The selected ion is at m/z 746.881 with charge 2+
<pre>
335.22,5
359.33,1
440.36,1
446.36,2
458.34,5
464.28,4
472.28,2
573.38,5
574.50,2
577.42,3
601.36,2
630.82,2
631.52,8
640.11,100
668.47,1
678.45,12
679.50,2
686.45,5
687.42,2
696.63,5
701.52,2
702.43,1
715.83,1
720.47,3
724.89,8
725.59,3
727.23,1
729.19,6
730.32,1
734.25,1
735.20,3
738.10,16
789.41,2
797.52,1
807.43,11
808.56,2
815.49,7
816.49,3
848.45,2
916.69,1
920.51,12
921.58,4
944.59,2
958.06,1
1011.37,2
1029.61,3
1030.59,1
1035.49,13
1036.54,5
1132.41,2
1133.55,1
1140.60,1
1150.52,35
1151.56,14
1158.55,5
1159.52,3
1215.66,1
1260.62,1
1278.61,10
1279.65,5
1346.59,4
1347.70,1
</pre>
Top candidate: TLKDDLETIEGMK
Match confidence: very strong
Modifications: none | Formula: C63H109N15O24S | Matched intensity: 83% | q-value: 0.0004 | Neutral mass: 1491.747 Da | Residues whose order the peaks leave open: none
Matched peaks:
- y3, 335.22
- y4, 464.28
- y5, 577.42
- y6, 678.45
- y7, 807.43
- y8, 920.51
- y9, 1035.49
- y10, 1150.52
- y11, 1278.61
- y11^2, 640.11
- y12^2, 696.63
- b4, 458.34
- b5, 573.38
- b6, 686.45
- b7, 815.49
- b9, 1029.61
- b10, 1158.55
- b11, 1215.66
- b12, 1346.59
- y7-H2O, 789.41
- y11-H2O^2, 630.82
- precursor-H2O^2, 738.10
- b5 iso1, 574.50
- y6 iso1, 679.50
- b6 iso1, 687.42
- y7 iso1, 808.56
- b7 iso1, 816.49
- y8 iso1, 921.58
- b9 iso1, 1030.59
- y9 iso1, 1036.54
- y10 iso1, 1151.56
- b10 iso1, 1159.52
- y11 iso1, 1279.65
- b12 iso1, 1347.70

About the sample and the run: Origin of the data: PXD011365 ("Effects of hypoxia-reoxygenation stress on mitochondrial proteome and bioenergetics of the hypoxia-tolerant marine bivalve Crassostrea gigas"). Species of origin: Magallana gigas. Sample details: material: gill mitochondria. Protein cleavage by trypsin. Fragment ions were generated by CID. Fragment masses are of low resolution, good to about 0.5 m/z.